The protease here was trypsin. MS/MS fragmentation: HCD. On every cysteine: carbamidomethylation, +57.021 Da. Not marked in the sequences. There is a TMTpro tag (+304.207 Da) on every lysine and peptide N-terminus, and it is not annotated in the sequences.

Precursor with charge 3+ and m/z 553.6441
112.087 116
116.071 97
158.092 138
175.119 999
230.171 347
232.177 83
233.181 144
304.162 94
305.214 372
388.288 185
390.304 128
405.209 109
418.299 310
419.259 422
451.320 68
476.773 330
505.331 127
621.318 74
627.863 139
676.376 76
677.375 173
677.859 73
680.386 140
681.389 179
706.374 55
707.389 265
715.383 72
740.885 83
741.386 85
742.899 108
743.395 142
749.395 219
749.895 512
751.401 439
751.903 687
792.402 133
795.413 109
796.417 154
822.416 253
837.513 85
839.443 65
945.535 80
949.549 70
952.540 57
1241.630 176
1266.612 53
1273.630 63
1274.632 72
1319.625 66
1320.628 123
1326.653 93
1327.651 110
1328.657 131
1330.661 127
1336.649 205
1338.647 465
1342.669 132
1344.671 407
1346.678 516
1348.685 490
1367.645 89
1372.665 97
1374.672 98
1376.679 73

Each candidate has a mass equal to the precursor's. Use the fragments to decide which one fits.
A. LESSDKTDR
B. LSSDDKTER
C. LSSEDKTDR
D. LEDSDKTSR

B, sequence LSSDDKTER. Number of matched b and y ions: 5 for A, 14 for B, 6 for C and 6 for D.

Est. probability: 0.99
Peak annotations: 112.087 -> imm R-NH3, 158.092 -> y1-NH3, 175.119 -> y1, 304.162 -> y2, 305.214 -> whole tag, 390.304 -> a1, 405.209 -> y3, 418.299 -> b1, 419.259 -> y4++, 476.773 -> y5++, 505.331 -> b2, 621.318 -> y8++, 627.863 -> b6++, 707.389 -> b4, 822.416 -> b5, 837.513 -> y4, 952.540 -> y5, 1241.630 -> y8